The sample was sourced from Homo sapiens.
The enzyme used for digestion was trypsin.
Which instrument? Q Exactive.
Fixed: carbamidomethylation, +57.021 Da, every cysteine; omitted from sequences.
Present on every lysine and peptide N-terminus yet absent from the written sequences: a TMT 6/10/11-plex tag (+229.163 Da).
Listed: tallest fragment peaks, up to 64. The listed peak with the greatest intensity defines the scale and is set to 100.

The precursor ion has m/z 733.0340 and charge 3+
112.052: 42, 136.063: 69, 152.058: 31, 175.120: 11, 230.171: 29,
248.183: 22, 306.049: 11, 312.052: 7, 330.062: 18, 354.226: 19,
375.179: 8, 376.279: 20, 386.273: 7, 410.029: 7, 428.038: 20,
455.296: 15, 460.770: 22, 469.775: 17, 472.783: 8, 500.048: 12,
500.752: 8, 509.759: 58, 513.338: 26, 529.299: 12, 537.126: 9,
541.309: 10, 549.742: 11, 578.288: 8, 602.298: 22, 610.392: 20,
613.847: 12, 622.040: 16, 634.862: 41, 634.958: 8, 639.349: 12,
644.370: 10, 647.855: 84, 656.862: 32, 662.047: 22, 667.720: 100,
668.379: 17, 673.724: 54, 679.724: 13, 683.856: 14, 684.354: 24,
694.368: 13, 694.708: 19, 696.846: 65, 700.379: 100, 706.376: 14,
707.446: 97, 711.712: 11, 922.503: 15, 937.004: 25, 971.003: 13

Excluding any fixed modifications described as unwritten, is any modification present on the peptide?
Yes. To be listed: phosphorylation on S2 and phosphorylation on T10.

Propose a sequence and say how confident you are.
RS[+79.9663]PRPDHPGT[+79.9663]PPHK
Conf.: almost certain, 99%

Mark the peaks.
376.279 y1
513.338 y2
610.392 y3
707.446 y4
354.226 y4++
386.273 b1
509.759 b6++
578.288 b7++
472.783 y7-H3PO4++
541.309 y8-H3PO4++
455.296 b2-H3PO4
460.770 b6-H3PO4++
500.752 b6-H2O++
529.299 b7-H3PO4++
696.846 b10-H3PO4++
700.379 precursor-H3PO4+++
230.171 whole tag

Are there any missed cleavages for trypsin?
Number missed: 1, directly after R1.